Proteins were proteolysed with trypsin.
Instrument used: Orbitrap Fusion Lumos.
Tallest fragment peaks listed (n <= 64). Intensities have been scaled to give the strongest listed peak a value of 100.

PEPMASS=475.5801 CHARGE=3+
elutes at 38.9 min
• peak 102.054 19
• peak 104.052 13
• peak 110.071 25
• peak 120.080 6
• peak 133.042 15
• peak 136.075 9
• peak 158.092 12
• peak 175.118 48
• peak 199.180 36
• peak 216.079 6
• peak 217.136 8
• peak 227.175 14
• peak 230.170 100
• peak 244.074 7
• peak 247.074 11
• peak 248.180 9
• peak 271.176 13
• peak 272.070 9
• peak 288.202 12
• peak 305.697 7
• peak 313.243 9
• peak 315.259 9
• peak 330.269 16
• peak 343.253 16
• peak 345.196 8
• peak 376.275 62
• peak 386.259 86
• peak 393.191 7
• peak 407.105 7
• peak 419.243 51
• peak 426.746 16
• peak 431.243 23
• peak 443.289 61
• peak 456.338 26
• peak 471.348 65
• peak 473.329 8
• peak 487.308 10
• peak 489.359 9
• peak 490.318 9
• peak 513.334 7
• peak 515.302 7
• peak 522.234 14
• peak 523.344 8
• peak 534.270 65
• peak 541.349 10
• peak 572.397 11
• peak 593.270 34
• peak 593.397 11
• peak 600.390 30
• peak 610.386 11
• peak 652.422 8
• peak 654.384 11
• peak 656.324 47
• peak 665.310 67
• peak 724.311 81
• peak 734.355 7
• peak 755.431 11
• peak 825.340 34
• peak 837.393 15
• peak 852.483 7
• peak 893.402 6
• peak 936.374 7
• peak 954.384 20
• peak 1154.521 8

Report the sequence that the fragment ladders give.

The precursor has m/z 475.5801 and charge 3+, which gives a neutral mass of 1423.718 Da.

The y-ion series, read from the C-terminus, with a start of 19.018 (water plus a proton):
y1 175.118: +156.100 = R
y2 288.202: +113.084 = L/I
y3 419.243: +131.041 = M
y4 534.270: +115.027 = D
y5 665.310: +131.040 = M
y6 825.340: +160.030 = C(+57.02)
y7 954.384: +129.044 = E
From the last y ion to the whole peptide (MH+): 470.34 = a gap (could be K(+229.16) + L/I, in either order)

b ladder, read from the N-terminal end, beginning with a proton (1.007):
b2 471.348: +470.341 = a gap (could be K(+229.16) + L/I, in either order)
b3 600.390: +129.042 = E

What the steps support is [gap 470.341]EC(cam)MDMLR; they leave the rest open. Read L as L or I.

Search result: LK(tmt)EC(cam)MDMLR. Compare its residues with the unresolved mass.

Gap 470.341 -> LK(tmt) (470.342)
Whole peptide: calculated 1423.719 Da, measured 1423.718.

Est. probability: 0.99
Fragment assignments:
ion	m/z
immonium E	102.054
immonium M	104.052
immonium C(cam)	133.042
y1-NH3	158.092
y1	175.118
b2-H2O 2+	227.175
whole tag	230.170
y2-NH3	271.176
y2	288.202
internal C(cam)MD	407.105
y3	419.243
b2	471.348
y4	534.270
a3	572.397
b3	600.390
y8 2+	656.324
y5	665.310
y6	825.340
y7-H2O	936.374
y7	954.384